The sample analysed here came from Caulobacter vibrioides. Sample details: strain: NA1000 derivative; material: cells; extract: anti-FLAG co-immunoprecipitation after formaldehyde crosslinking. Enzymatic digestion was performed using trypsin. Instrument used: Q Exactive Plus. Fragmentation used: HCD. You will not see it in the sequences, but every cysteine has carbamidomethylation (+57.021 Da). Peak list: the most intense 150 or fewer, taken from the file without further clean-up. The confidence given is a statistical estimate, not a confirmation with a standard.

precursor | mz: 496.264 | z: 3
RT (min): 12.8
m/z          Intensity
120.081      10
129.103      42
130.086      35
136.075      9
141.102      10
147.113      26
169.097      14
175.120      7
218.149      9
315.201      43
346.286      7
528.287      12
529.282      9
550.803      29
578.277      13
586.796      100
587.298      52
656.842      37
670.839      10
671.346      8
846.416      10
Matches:
#1 RATAQLMERDPAK	99%
Formula: C61H107N21O20S
Calculated mass: 1485.7722 Da
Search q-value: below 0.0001
Source protein: Transcription elongation factor GreB (greB, A0A0H3C8P2)
Organism: Caulobacter vibrioides
Observed mass: 1485.770 Da
Marked peaks: 129.10 is y1-H2O; 130.09 is y1-NH3; 141.10 is internal-PA-CO; 147.11 is y1; 169.10 is internal-PA; 218.15 is y2; 315.20 is y3; 528.29 is b5; 529.28 is b9^2; 578.28 is b10-NH3^2; 586.80 is b10^2; 587.30 is b10^2+i; 656.84 is y12-H2O^2; 670.84 is b12^2; 671.35 is b12^2+i; 846.42 is y7